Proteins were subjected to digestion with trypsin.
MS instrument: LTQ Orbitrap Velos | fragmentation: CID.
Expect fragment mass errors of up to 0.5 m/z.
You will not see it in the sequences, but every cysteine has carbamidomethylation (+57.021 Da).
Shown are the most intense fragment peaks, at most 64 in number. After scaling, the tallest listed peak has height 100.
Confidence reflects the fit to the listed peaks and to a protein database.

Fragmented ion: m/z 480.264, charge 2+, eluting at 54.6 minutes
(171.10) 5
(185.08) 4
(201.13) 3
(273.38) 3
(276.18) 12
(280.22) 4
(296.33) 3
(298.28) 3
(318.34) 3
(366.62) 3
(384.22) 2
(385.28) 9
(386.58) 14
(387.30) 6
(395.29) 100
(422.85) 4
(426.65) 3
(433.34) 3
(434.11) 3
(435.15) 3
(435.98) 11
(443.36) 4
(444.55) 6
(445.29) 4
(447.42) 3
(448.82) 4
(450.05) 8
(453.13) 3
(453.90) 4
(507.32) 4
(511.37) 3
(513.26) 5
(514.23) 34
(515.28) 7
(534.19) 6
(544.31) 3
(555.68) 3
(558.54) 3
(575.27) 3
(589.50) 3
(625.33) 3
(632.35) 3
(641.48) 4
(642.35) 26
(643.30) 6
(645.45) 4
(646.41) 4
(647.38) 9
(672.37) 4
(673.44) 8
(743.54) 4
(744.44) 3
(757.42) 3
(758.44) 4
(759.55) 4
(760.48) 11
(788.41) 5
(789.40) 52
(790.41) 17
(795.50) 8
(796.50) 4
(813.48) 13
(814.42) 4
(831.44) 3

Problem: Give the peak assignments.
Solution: {"185.08": "y1 +R(+10)", "298.28": "y2 +I", "385.28": "y3 +S", "514.23": "y4 +E", "642.35": "y5 +Q", "789.40": "y6 +F", "395.29": "y6++", "171.10": "b2 +AV", "575.27": "b5 +FQE", "280.22": "y2-H2O", "625.33": "y5-NH3", "435.98": "y7-H2O++", "757.42": "b7-H2O", "758.44": "b7-NH3", "515.28": "y4 M+1", "643.30": "y5 M+1", "790.41": "y6 M+1"}

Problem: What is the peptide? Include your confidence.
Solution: {"AVFQESIR(+10)": "99%"}

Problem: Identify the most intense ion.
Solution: m/z 395.29 is y6++: the last 6 residues (FQESIR), charge 2+.

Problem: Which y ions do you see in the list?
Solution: y1, y2, y3, y4, y5 and y6.

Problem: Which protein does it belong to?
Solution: Kinesin-like protein KIF2A (KIF2A, O00139), residues 630 to 637.